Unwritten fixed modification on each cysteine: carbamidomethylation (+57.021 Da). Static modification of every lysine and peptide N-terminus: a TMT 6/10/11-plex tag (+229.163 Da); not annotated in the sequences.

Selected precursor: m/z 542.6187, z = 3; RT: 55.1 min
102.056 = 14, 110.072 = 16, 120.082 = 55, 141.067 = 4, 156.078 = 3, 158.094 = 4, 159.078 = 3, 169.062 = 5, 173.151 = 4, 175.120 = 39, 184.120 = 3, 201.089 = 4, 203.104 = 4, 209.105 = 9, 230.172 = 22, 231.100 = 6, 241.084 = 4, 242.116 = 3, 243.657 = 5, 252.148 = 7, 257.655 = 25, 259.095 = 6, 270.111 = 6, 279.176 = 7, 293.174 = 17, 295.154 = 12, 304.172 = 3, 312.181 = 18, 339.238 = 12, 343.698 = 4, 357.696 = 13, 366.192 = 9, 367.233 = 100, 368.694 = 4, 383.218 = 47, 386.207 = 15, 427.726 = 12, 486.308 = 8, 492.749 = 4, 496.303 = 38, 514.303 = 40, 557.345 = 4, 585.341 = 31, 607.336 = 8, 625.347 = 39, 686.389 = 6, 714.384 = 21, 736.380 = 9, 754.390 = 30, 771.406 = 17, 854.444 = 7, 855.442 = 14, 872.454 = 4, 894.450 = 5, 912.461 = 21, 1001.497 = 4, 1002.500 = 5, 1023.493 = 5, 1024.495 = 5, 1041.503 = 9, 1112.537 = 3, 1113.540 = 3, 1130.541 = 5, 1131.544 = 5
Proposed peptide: HFAEGTEEIAHR [very high, 99%]
Molecular formula: C68[13C]4H109N20[15N]O22 | Monoisotopic mass: 1624.8161 Da | Explained intensity: 94% | Bond coverage: 11 of 11 | Observed mass: 1624.834 Da
Assigned peaks: immonium E at 102.056, immonium H at 110.072, immonium F at 120.082, internal GT-H2O at 141.067, y1-NH3 at 158.094, internal GT at 159.078, y1 at 175.120, b1²⁺ at 184.120, internal AE at 201.089, internal TE-CO at 203.104, internal AH at 209.105, whole tag at 230.172, internal TE at 231.100, internal EE-H2O at 241.084, b2²⁺ at 257.655, internal EE at 259.095, b3²⁺ at 293.174, y2-NH3 at 295.154, y5-H2O²⁺ at 304.172, y2 at 312.181, a1 at 339.238, b4²⁺ at 357.696, y3-NH3 at 366.192, b1 at 367.233, y6-H2O²⁺ at 368.694, y3 at 383.218, b5²⁺ at 386.207, b6-H2O²⁺ at 427.726, a2 at 486.308, y4 at 496.303, b2 at 514.303, a3 at 557.345, b3 at 585.341, y5-H2O at 607.336, y5 at 625.347, a4 at 686.389, b4 at 714.384, y6-H2O at 736.380, y6 at 754.390, b5 at 771.406, b6-H2O at 854.444, y7 at 855.442, b6 at 872.454, y8-H2O at 894.450, y8 at 912.461, b7 at 1001.497, b7 13C at 1002.500, y9-H2O at 1023.493, y9-H2O 13C at 1024.495, y9 at 1041.503, y10 at 1112.537, y10 13C at 1113.540, b8 at 1130.541, b8 13C at 1131.544

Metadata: The sample was prepared from Desulfitobacterium hafniense DCB-2. Cleaved with trypsin. Run on Orbitrap Fusion Lumos, fragmented with HCD.